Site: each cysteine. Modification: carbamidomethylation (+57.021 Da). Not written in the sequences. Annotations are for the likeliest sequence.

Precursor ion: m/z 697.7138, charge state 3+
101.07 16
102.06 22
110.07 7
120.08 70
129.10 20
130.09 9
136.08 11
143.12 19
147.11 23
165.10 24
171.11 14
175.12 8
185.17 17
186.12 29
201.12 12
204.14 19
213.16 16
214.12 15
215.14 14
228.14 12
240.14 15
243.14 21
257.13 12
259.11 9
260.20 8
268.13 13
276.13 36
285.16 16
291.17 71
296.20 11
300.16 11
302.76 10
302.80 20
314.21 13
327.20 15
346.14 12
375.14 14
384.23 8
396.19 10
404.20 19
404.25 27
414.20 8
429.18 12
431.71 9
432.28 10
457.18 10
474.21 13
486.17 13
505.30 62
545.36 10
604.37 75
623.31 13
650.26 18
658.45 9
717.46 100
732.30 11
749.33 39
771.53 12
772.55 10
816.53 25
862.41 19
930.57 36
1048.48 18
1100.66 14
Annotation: 717.46 (y7), 604.37 (y6), 291.17 (y3), 120.08 (imm F), 505.30 (y5), 749.33 (b6), 276.13 (b2), 930.57 (y9), 186.12 (y2-H2O), 404.25 (y4), 816.53 (y8), 147.11 (y1), 102.06 (imm E), 243.14 (int. LE), 129.10 (y1-H2O), 862.41 (b7), 143.12 (int. GL-CO), 204.14 (y2), 404.20 (b3), 650.26 (b5), 1048.48 (b9), 185.17 (int. VL-CO), 213.16 (int. VL), 285.16 (int. GLN), 101.07 (imm Q), 327.20 (int. LNV), 214.12 (int. NV), 171.11 (int. GL), 215.14 (int. TI), 1100.66 (y11), 375.14 (int. QMD), 314.21 (int. LVT), 474.21 (int. QMDV), 228.14 (int. LN), 257.13 (int. QQ), 346.14 (int. MDV), 201.12 (int. VT), 296.20 (int. LVT-H2O), 732.30 (b6-NH3), 300.16 (int. LEG), 130.09 (y1-NH3), 259.11 (b2-NH3), 414.20 (int. EGLN), 384.23 (int. GLNV)
Ranking:
1. FQQMDVLEGLNVLVTISGK (confidence 99%)
PTMs: none | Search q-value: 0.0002 | Order not shown by the fragments: F1-Q2, M4-D5

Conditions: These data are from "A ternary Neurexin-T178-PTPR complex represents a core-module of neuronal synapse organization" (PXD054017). Organisms in this study: Mus musculus and Rattus norvegicus. Protease used: trypsin. For these spectra the fragmentation method was HCD.